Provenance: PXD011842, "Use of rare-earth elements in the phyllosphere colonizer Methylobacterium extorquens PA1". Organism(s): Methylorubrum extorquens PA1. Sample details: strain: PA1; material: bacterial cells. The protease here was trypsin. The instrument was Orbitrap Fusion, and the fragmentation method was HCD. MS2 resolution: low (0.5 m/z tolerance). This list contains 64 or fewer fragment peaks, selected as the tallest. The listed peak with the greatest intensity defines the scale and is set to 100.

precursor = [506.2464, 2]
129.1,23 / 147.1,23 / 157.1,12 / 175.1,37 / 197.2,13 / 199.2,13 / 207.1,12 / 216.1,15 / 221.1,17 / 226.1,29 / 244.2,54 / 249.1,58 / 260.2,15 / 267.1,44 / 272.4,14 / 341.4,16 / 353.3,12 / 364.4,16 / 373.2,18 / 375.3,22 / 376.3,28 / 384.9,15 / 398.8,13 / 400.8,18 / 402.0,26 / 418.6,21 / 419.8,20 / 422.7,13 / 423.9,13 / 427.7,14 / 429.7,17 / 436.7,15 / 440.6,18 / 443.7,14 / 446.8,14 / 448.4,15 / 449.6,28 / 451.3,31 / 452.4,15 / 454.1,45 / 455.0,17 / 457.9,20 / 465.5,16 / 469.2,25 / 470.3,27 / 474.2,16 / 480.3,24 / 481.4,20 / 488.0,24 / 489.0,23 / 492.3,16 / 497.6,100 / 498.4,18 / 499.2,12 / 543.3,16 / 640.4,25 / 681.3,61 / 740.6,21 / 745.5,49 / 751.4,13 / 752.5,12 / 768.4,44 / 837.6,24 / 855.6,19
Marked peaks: y1-H2O = 157.1 | y1 = 175.1 | a3 = 216.1 | b3-H2O = 226.1 | b3 = 244.2 | y2 or y5²⁺ = 272.4 | y7²⁺ = 384.9 | b5-H2O = 451.3 | b5 = 469.2 | precursor-H2O²⁺ = 497.6 | y5 = 543.3 | y7 = 768.4 | b9 = 837.6
Shortlist:
1. DGAPQAEAPR (confidence 0.95)
Mods: none | Molecular formula: C41H66N14O16 | Theoretical neutral mass: 1010.4781 Da | Share of listed intensity explained: 28% | Bonds covered: 3 of 9 | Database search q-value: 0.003 | Observed mass: 1010.478 Da | Order not fixed by the main ion series: D1-A3, P4-Q5, A6-P9